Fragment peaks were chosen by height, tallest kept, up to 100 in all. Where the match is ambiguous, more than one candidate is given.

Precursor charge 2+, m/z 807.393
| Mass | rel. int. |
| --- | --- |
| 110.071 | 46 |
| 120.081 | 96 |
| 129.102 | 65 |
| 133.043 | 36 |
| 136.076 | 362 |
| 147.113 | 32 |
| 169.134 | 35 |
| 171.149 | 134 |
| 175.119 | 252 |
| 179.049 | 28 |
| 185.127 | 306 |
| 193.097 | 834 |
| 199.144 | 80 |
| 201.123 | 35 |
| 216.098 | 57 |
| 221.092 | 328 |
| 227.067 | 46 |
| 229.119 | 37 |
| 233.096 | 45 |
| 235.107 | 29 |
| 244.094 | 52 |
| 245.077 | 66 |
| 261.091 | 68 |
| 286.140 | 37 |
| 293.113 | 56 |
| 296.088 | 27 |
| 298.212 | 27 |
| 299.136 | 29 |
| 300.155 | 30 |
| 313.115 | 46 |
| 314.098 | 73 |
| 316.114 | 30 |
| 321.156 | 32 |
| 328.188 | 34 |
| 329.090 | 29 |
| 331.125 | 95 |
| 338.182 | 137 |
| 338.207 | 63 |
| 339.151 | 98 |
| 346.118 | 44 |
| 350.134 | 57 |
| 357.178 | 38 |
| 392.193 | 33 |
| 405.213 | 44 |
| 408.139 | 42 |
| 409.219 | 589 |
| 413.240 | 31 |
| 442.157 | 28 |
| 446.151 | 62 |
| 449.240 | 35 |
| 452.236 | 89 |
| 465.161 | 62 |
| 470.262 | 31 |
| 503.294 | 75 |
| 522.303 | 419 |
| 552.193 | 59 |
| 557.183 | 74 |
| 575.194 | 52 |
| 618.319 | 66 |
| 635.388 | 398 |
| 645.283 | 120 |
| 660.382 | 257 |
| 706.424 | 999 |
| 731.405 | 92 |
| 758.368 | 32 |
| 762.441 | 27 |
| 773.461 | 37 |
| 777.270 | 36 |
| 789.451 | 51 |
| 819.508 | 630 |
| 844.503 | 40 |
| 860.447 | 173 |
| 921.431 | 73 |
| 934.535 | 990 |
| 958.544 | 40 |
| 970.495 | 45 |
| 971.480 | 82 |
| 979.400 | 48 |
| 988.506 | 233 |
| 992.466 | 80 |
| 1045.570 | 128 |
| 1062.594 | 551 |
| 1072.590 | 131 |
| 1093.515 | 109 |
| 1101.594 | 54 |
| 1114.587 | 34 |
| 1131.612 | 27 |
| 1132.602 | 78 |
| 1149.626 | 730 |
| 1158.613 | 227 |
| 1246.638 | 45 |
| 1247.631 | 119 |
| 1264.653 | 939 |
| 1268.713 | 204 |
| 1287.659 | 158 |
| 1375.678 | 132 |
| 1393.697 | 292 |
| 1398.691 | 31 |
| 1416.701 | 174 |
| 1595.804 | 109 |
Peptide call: GYEDSQDIALIAYR
Match confidence: very strong
Could also be: none
Formula: C71H108N18O25; Theoretical neutral mass: 1612.7733 Da; Explained intensity: 71%; Bonds covered: 12 of 13; Neutral mass: 1612.771 Da; Specificity: one end was not made by the enzyme
Annotation:
mz,ion
136.08,Imm-Y
175.12,y1
185.13,int(IA)
193.10,a2
201.12,int(DI-28)
216.10,int(SQ)
221.09,b2
227.07,int(ED-18)
229.12,int(DI)
235.11,int(AY)
244.09,int(QD)
245.08,int(ED)
293.11,int(YE)
298.21,int(IAL)
300.16,int(DIA)
313.12,int(DSQ-18)
321.16,y2-17
331.13,int(DSQ)
338.18,y2
350.13,b3
357.18,int(QDI)
392.19,y3-17
408.14,int(YED)
409.22,y3
413.24,int(DIAL)
446.15,int(DSQD)
465.16,b4
522.30,y4
552.19,b5
635.39,y5
706.42,y6
777.27,b7-18
819.51,y7
934.54,y8
979.40,b9
1045.57,y9-17
1062.59,y9
1131.61,y10-18
1132.60,y10-17
1149.63,y10
1246.64,y11-18
1247.63,y11-17
1264.65,y11
1375.68,y12-18
1393.70,y12

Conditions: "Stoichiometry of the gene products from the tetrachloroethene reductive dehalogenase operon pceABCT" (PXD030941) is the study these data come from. Digest: trypsin. Tandem mass spectra were obtained on Orbitrap Exploris 480.